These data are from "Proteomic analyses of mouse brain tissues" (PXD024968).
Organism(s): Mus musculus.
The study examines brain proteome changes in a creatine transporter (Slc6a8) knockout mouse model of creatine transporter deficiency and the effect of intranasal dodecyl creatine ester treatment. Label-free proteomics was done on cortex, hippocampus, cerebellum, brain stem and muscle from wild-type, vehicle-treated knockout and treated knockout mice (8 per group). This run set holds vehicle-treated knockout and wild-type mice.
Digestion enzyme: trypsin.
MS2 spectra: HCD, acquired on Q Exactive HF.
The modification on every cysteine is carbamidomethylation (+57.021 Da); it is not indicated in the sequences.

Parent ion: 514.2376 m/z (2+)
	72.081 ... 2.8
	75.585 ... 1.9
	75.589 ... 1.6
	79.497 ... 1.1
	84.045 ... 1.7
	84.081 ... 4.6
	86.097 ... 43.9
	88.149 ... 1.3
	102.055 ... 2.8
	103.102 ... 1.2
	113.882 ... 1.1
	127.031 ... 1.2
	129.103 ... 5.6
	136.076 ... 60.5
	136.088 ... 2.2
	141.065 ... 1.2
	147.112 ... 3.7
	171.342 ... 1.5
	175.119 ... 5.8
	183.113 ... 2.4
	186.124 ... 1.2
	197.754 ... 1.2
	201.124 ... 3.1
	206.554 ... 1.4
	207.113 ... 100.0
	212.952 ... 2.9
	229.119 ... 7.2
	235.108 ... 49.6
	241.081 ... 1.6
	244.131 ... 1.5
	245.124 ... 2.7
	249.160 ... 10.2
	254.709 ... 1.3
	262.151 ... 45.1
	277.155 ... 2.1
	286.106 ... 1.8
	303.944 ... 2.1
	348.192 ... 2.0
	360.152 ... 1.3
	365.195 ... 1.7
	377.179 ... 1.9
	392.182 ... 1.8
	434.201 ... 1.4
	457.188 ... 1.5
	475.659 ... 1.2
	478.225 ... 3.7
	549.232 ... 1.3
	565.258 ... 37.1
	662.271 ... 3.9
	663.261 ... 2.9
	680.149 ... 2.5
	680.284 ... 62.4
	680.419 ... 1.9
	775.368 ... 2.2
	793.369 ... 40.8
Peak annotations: y1 175.119, y2 262.151, y3 377.179, y4 478.225, y5 565.258, y6 680.284, y7 793.369, b2 235.108, b3 348.192, y2-NH3 245.124, y3-NH3 360.152, y6-H2O 662.271, y6-NH3 663.261, a2 207.113, int. ID-CO 201.124, int. ID 229.119, int. YI-CO 249.160, int. YI 277.155, int. YID 392.182, Imm-L/I 86.097, Imm-Y 136.076
Rank 1: AYIDSTDSR [99%]
PTMs: none; Explained intensity: 88%; Bonds covered: 7 of 8; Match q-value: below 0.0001; Source protein: Titin (Ttn, A2ASS6); Position in protein: 28020-28028; Protein's organism: Mus musculus; Measured neutral mass: 1026.461 Da; Order not fixed by the main ion series: A1-Y2